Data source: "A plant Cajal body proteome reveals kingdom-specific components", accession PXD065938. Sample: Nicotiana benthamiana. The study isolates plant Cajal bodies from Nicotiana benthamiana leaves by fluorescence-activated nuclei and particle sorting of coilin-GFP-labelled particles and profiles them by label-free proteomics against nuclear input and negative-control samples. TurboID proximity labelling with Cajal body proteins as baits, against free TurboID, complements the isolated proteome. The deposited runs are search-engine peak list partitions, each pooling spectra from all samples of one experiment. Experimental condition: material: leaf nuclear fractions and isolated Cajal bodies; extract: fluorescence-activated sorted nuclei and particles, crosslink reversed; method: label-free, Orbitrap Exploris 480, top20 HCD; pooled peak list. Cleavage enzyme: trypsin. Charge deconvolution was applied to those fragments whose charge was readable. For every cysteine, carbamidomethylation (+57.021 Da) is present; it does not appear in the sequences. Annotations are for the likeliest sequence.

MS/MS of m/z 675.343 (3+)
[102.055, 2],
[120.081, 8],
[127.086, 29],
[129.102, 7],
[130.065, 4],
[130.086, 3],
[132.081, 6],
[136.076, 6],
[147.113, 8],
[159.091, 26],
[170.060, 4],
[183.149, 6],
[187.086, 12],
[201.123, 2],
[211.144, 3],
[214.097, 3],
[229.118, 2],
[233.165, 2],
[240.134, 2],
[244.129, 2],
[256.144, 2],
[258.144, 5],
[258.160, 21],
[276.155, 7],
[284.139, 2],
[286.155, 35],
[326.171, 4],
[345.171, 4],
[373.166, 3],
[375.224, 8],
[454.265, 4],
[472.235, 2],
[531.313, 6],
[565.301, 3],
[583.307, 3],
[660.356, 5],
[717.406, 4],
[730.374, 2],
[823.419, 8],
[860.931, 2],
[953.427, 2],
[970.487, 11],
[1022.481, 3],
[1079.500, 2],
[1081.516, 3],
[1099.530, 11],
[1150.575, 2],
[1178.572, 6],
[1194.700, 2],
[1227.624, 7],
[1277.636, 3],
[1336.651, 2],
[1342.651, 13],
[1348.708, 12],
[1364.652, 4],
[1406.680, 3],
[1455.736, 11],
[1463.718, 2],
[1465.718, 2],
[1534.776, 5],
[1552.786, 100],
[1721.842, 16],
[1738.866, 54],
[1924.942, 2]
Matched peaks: y13 = 1552.786, y14 = 1738.866, b2 = 286.155, imm(W) = 159.091, a2 = 258.160, y14-NH3 = 1721.842, y11 = 1342.651, y12 = 1455.736, y8 = 970.487, y9 = 1099.530, y7 = 823.419, imm(F) = 120.081, y1 = 147.113, y3 = 375.224, y1-H2O = 129.102, y10 = 1227.624, y2 = 276.155, imm(Y) = 136.076, y5 = 531.313, internal PL-CO = 183.149, y2-H2O = 258.144, y6 = 660.356, y13-H2O = 1534.776, internal PLD = 326.171, internal PLDK = 454.265, internal WW-CO = 345.171, internal PL = 211.144, y9-H2O = 1081.516, y1-NH3 = 130.086, internal WW = 373.166, internal PLDKE = 583.307, y15 = 1924.942, y14-H2O²⁺ = 860.931, internal PLDKEF = 730.374, internal LD-CO = 201.123, internal DK = 244.129, internal WP-CO = 256.144, internal LD = 229.118, b3 = 472.235, imm(E) = 102.055, internal WP = 284.139
Likeliest peptide: VWWPLDKEFYEGVVEK (confidence 0.99)
Mods: none; Elemental formula: C99H138N20O26; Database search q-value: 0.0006; Protein match: Neurofilament heavy polypeptide isoform X1 (LOC104245078, A0A1U7Y487); Residues: 674-689; Precursor neutral mass: 2023.007 Da